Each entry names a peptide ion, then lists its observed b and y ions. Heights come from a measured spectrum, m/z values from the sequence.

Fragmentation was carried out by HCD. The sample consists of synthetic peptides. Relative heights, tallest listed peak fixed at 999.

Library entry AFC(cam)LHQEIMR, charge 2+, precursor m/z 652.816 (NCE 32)
175.119 200 y1
219.113 140 b2
306.159 100 y2
379.143 430 b3
407.205 410 y6++
419.243 140 y3
463.747 80 y7++
492.228 30 b4
543.763 509 y8++
548.286 220 y4
617.297 260 y9++
629.286 90 b5
676.345 609 y5
757.345 50 b6
813.404 999 y6
886.388 90 b7
926.488 470 y7
999.472 60 b8
1086.518 420 y8
1130.512 30 b9

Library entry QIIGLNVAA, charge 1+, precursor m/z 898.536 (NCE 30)
242.150 999 b2
355.234 351 b3
412.255 864 b4
525.340 338 b5
639.382 419 b6
657.393 162 y7
738.451 175 b7

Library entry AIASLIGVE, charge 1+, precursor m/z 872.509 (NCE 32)
148.060 102 y1
185.128 397 b2
247.129 128 y2
256.166 295 b3
304.150 90 y3
343.198 999 b4
417.234 295 y4
456.282 999 b5
530.318 51 y5
569.366 102 b6
626.387 192 b7
725.456 38 b8

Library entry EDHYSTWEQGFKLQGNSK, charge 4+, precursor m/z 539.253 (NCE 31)
147.113 183 y1
234.145 211 y2
323.680 14 y6++
348.188 42 y3
382.136 380 b3
387.727 338 y7++
405.209 450 y4
460.183 70 b7++
461.261 183 y8++
489.772 999 y9++
533.268 380 y5
537.271 84 y14+++
545.199 310 b4
553.801 549 y10++
618.323 619 y11++
632.231 169 b5
637.311 14 y16+++
646.352 647 y6
711.362 127 y12++
733.279 366 b6
774.447 239 y7
919.358 281 b7
921.515 56 y8
978.537 155 y9
1048.401 70 b8

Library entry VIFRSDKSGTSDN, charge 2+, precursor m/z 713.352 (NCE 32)
133.061 220 y1
213.160 270 b2
248.088 140 y2
335.120 130 y3
360.228 10 b3
436.167 50 y4
467.261 40 b8++
493.189 40 y5
495.772 50 b9++
516.329 110 b4
533.742 20 y10++
546.296 70 b10++
580.221 70 y6
589.812 80 b11++
603.361 30 b5
607.276 110 y11++
647.325 999 b12++
663.818 90 y12++
708.316 80 y7
718.388 350 b6
823.343 20 y8
846.483 320 b7
910.375 40 y9
933.515 110 b8
990.537 110 b9
1066.476 20 y10
1091.584 70 b10
1213.544 100 y11
1293.643 30 b12
1326.628 10 y12

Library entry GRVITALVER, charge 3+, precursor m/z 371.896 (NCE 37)
175.119 999 y1
214.130 380 b2
264.169 30 b5++
304.162 450 y2
313.198 290 b3
403.230 989 y3
426.282 220 b4
516.314 410 y4
527.330 250 b5
587.351 230 y5
598.367 320 b6
688.399 50 y6
711.451 30 b7

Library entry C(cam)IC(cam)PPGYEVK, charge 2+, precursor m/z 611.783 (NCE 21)
147.113 30 y1
246.181 40 y2
274.122 539 b2
375.224 20 y3
434.153 629 b3
475.226 230 y8++
531.768 10 y9++
692.361 70 y6
789.414 999 y7
949.445 899 y8
977.386 50 b8
1076.454 40 b9

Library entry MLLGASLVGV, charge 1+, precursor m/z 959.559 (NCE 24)
245.132 10 b2
274.176 20 y3
358.216 10 b3
387.260 10 y4
415.237 20 b4
474.292 60 y5
486.274 130 b5
573.307 220 b6
602.351 80 y7
686.391 539 b7
715.435 130 y8
785.459 999 b8
842.480 170 b9

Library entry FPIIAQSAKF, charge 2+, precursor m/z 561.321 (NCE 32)
166.086 120 y1
245.128 509 b2
294.181 310 y2
358.213 250 b3
365.218 80 y3
439.261 20 y8++
452.250 170 y4
471.297 60 b4
478.782 20 b9++
487.787 679 y9++
542.334 60 b5
580.309 130 y5
651.346 619 y6
670.392 40 b6
757.424 30 b7
764.430 999 y7
828.461 60 b8
877.514 689 y8
956.556 20 b9
974.567 250 y9